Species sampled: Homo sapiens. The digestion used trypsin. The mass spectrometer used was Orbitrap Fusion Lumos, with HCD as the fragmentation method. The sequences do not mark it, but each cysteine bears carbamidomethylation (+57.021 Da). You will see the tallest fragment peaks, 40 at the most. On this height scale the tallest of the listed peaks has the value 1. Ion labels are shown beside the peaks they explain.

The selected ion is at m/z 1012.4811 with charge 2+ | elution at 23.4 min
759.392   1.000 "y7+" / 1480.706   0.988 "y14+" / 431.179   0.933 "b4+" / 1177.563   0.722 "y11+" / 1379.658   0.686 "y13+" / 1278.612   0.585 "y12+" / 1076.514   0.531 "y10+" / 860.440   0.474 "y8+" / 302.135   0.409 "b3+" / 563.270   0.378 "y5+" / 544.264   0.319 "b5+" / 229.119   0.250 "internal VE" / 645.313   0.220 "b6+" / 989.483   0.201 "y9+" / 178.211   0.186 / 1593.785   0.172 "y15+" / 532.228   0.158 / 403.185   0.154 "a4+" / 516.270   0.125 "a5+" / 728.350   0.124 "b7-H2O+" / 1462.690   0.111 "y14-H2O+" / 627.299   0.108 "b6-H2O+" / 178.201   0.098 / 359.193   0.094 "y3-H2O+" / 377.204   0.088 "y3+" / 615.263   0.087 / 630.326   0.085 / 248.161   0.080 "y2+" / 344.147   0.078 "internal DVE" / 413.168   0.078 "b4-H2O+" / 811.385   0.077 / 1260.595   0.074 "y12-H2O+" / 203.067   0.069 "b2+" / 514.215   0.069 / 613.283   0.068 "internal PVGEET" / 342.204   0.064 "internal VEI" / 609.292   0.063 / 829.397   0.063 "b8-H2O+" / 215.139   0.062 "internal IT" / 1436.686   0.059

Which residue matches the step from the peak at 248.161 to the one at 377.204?
The gap comes to 129.043. The residue that fits is glutamate (E), residue mass 129.043.

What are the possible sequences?
  SDVEITTTTSETPVGEETK: 99%